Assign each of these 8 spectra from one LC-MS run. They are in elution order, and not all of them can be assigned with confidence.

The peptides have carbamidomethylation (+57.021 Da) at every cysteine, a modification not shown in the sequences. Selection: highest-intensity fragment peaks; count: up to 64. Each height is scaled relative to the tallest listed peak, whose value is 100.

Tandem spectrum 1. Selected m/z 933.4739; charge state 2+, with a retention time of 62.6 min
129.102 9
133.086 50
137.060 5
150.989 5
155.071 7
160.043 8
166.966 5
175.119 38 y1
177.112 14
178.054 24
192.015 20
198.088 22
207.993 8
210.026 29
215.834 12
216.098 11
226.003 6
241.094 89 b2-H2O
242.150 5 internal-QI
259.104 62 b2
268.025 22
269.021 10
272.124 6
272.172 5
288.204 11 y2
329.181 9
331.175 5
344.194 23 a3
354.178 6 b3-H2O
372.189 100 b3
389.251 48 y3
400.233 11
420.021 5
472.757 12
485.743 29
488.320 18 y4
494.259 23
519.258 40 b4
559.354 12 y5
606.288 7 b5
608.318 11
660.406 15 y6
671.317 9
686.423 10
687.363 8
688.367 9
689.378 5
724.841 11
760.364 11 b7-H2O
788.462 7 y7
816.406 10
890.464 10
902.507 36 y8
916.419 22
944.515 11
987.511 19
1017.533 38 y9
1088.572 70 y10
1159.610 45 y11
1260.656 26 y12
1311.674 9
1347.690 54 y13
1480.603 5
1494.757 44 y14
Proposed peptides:
1. [Carbamyl]-SQIFSTAADNQTAVTIR (confidence 0.90)
Elemental formula: C78H128N24O29 | Source protein: Chaperone protein DnaK (dnaK, A0A0S4KWA8) | Neutral mass: 1864.933 Da

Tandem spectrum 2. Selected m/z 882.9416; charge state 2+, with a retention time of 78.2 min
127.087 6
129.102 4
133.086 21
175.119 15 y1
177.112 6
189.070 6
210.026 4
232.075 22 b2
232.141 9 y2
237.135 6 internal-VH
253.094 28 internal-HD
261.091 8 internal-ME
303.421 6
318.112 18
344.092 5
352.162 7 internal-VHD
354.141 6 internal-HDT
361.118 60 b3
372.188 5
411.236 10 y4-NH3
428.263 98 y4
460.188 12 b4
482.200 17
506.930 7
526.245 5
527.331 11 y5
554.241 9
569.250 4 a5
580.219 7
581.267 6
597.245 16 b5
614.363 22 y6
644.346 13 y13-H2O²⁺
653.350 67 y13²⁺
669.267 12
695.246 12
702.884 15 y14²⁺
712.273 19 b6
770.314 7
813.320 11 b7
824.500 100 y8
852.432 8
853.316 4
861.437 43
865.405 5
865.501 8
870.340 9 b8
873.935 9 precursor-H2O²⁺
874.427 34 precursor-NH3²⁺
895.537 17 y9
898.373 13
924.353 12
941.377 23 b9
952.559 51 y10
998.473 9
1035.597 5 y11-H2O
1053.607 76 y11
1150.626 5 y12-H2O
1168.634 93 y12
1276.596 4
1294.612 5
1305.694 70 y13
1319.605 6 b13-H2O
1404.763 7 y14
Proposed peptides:
1. [Carbamyl]-GMEVHDTGAPISVPVGR (confidence 0.85)
Elemental formula: C74H121N23O25S | Source protein: ATP synthase subunit beta (atpD, A0A0S4KNY5) | Neutral mass: 1763.869 Da

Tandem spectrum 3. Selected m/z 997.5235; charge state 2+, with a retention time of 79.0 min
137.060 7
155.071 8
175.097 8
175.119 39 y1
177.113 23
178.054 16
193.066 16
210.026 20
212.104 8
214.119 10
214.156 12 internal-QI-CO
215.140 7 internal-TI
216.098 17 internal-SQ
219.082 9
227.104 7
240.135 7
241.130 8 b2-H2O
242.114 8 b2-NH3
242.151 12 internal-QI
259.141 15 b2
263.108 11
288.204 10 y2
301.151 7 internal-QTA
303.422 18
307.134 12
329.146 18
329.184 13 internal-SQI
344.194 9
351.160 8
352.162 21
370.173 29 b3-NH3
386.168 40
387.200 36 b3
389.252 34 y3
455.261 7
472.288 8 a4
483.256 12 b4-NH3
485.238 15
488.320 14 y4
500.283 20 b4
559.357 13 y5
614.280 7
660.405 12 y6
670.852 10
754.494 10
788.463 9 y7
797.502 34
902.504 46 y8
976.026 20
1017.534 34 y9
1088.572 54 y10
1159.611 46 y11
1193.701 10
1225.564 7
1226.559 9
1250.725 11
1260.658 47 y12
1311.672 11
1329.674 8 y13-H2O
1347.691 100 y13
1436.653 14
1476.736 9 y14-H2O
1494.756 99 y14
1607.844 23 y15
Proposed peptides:
1. K[Carbamyl]SQIFSTAADNQTAVTIR (confidence 0.60)
2. [Carbamyl]-KSQIFSTAADNQTAVTIR (confidence 0.30)
Positional isomers that this scan does not fully resolve.
Source protein: Chaperone protein DnaK (dnaK, A0A0S4KWA8) | Neutral mass: 1993.032 Da

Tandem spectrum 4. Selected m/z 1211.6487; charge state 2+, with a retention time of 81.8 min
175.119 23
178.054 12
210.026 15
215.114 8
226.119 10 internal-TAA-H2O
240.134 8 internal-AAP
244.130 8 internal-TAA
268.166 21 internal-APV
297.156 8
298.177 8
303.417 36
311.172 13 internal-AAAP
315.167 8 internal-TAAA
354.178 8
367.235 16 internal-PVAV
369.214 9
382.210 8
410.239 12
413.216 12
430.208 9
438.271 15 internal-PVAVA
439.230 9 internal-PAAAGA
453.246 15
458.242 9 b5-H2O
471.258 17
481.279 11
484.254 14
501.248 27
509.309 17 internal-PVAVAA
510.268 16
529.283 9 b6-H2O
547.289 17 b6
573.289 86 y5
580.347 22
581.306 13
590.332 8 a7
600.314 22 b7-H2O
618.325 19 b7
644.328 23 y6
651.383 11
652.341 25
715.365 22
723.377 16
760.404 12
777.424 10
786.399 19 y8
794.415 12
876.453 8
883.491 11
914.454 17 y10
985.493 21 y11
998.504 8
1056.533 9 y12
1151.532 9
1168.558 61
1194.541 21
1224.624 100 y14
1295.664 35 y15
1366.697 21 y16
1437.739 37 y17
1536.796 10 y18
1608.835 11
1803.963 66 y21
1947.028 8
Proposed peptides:
1. FGVTAAAPVAVAAAPAAAGAAAAPAEEK with an M+1 precursor (confidence 0.99)
Elemental formula: C108H173N29O34 | Source protein: Multifunctional fusion protein (rplJL, A0A0S4KU30) | Neutral mass: 2421.283 Da (M+1 peak)

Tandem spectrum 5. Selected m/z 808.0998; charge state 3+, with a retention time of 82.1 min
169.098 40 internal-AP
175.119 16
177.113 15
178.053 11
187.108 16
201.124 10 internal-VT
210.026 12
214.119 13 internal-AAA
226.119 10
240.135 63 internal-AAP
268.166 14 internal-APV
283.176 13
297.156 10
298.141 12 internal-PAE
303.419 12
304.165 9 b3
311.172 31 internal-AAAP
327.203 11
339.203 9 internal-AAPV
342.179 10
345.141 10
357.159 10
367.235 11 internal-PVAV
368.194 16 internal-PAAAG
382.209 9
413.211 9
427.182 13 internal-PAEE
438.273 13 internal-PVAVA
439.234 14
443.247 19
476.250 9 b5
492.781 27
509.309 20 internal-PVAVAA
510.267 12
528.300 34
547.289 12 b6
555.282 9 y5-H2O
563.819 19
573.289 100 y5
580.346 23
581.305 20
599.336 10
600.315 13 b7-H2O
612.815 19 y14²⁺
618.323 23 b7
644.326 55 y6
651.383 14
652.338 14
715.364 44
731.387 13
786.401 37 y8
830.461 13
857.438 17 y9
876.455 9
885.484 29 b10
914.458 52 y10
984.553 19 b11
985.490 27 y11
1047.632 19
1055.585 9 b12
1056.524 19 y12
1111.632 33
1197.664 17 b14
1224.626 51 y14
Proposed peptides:
1. FGVTAAAPVAVAAAPAAAGAAAAPAEEK with an M+1 precursor (confidence 0.99)
Elemental formula: C108H173N29O34 | Source protein: Multifunctional fusion protein (rplJL, A0A0S4KU30) | Neutral mass: 2421.278 Da (M+1 peak)

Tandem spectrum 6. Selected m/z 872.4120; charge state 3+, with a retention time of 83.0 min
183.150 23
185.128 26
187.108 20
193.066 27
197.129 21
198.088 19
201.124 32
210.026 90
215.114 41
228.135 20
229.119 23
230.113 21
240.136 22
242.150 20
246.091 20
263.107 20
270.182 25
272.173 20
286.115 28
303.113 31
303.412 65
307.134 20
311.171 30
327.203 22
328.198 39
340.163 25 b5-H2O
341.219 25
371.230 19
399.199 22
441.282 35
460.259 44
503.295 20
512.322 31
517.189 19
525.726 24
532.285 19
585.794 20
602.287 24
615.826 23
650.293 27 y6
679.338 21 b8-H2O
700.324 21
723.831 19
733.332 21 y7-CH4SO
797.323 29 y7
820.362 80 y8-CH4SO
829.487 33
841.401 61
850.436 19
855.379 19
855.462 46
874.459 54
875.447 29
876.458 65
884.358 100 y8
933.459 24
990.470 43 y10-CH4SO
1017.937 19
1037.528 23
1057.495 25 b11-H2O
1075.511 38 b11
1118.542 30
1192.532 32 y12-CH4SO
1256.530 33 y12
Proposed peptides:
1. AAGGTPIEYNTIAVSDGISM[Oxidation]GTEGMR with an M+1 precursor (confidence 0.60)
Neutral mass: 2614.214 Da (M+1 peak)

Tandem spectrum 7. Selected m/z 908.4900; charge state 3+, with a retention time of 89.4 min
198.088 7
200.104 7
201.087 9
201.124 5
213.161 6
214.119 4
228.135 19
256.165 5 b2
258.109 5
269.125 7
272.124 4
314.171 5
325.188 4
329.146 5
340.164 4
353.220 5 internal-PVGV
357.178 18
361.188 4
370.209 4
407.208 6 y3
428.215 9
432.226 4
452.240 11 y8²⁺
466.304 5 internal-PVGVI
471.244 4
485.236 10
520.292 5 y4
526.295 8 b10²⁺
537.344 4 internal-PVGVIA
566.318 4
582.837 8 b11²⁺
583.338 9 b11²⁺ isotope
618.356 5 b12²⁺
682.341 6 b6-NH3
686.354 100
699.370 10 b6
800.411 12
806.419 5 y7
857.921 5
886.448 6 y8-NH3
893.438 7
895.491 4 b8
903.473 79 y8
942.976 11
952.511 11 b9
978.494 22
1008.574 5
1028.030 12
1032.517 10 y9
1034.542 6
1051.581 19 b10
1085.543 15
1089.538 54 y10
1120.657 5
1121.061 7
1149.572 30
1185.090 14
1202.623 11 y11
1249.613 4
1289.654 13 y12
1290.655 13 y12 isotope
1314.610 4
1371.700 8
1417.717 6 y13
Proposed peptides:
1. [Carbamyl]-LVEKGEPVGVIAAQSIGEPGTQLTMR (confidence 0.70)
2. LVEK[Carbamyl]GEPVGVIAAQSIGEPGTQLTMR (confidence 0.15)
Positional isomers that this scan does not fully resolve.
Source protein: DNA-directed RNA polymerase subunit beta' (rpoC, A0A0S4KU45) | Neutral mass: 2722.448 Da

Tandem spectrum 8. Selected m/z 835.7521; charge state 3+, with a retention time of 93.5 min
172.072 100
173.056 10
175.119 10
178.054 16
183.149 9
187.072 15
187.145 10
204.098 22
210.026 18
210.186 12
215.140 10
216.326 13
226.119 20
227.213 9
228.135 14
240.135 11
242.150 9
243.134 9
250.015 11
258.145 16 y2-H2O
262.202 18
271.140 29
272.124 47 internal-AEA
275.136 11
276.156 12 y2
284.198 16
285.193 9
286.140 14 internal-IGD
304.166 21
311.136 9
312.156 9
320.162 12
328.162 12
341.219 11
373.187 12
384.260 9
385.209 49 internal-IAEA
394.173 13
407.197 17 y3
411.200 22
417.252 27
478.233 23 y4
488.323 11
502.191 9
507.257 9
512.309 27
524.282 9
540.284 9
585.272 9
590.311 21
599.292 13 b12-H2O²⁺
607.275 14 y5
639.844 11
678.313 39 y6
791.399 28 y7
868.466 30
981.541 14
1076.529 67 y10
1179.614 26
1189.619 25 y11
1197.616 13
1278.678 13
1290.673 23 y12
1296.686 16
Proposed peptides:
1. SQVGTISANNDKTIGDLIAEAMEK (confidence 0.90)
Elemental formula: C104H177N29O40S | Source protein: Chaperonin GroEL (groEL, A0A0S4KTZ1) | Neutral mass: 2504.234 Da

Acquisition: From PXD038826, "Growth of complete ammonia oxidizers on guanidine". The analysed material came from Candidatus Nitrospira inopinata. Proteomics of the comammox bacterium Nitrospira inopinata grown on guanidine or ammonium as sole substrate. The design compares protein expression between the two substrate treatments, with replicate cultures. Proteins were subjected to digestion with trypsin. Run on Q Exactive HF, fragmented with HCD.